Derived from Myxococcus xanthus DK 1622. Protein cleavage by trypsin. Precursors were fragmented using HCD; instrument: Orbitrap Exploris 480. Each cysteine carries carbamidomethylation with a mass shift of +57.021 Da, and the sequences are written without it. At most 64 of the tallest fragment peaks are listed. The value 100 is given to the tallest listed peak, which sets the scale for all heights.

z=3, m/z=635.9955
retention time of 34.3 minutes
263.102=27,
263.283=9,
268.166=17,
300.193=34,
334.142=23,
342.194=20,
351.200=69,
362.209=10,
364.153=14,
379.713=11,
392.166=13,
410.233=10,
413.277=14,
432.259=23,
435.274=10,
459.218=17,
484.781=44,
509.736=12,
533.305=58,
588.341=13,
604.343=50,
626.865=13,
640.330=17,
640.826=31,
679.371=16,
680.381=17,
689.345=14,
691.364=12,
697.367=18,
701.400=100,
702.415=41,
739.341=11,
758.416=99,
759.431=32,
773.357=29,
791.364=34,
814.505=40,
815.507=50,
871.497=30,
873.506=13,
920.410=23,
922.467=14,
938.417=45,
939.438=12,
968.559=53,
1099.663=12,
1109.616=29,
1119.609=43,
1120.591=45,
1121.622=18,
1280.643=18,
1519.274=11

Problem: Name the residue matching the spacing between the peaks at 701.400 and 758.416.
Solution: The match is glycine (G): gap 57.016, residue mass 57.021.

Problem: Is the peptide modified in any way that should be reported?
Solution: No, nothing to report.

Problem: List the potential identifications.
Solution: {"FADGTLGEFPLGPATSLGR": "99%"}

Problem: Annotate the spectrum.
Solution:
- internal PLG, 268.17
- b3, 334.14
- y7-H2O++, 342.19
- y7++, 351.20
- y8++, 379.71
- y4, 432.26
- y10++, 484.78
- y5, 533.31
- y6, 604.34
- y7, 701.40
- y8, 758.42
- b8-H2O, 773.36
- b8, 791.36
- y9, 871.50
- b9-H2O, 920.41
- b9, 938.42
- y10, 968.56

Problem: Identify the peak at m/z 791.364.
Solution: m/z 791.364 = b8; the first 8 residues (FADGTLGE), charge 1+.

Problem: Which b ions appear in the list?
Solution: b3, b8 and b9.

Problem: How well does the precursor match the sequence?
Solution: Error in ppm: +0.8 (calculated m/z 635.9950).